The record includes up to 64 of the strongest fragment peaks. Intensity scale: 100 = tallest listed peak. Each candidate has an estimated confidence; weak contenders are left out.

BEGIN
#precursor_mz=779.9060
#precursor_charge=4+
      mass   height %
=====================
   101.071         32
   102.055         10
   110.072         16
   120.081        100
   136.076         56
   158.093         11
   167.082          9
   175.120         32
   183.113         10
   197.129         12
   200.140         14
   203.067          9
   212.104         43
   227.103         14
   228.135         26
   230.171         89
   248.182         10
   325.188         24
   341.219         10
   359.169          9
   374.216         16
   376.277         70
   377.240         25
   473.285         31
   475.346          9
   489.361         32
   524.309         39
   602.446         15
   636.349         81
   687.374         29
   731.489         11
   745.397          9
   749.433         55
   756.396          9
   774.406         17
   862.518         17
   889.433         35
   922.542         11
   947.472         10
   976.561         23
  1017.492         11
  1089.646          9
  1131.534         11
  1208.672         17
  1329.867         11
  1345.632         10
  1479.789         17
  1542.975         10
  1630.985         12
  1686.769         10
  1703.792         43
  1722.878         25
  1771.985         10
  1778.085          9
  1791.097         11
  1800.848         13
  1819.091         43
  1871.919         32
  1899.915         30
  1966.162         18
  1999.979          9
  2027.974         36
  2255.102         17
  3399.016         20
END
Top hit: [+229.1629]-FFYSDQNVDSRDPVQLNLLYVQAR (very strong, 99%)
Monoisotopic mass: 3115.5930 Da | Precursor mass error: +0.6 ppm | Explained intensity: 69% | Bonds covered: 19 of 23 | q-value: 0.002 | Order taken from the database: V8-D9, S10-D12, Q22-A23
Peak labels:
175.120 → y1
374.216 → y3
473.285 → y4
636.349 → y5
749.433 → y6
862.518 → y7
976.561 → y8
1089.646 → y9
1771.985 → y15
377.240 → b1
524.309 → b2
687.374 → b3
774.406 → b4
889.433 → b5
1017.492 → b6
1131.534 → b7
1345.632 → b9
1703.792 → b12
1800.848 → b13
1899.915 → b14
2027.974 → b15
2255.102 → b17
158.093 → y1-NH3
756.396 → b4-H2O
1686.769 → b12-NH3
1871.919 → a14
1999.979 → a15
197.129 → internal-PV
200.140 → internal-VQ-CO
203.067 → internal-SD
228.135 → internal-VQ
325.188 → internal-PVQ
341.219 → internal-VQL
359.169 → internal-DSR
101.071 → immonium Q
120.081 → immonium F
136.076 → immonium Y
230.171 → cleaved tag

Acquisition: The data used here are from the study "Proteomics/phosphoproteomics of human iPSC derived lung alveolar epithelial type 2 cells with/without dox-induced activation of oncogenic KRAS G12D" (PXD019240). Source species: Homo sapiens. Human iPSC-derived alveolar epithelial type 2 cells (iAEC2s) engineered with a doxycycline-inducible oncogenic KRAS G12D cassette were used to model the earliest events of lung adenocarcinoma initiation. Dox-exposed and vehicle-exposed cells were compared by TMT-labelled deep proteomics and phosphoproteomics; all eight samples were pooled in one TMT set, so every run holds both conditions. Sample details: strain: iPSC line with NKX2-1 GFP and SFTPC tdTomato reporters; material: iPSC-derived alveolar epithelial type 2 cells; genotype: doxycycline-inducible KRAS G12D in AAVS1; extract: whole proteome; tmt mix: doxycycline vs vehicle. The sample was digested using trypsin. Note that the instrument was Q Exactive HF-X. The software merged each recognised isotope cluster into one peak at charge 1.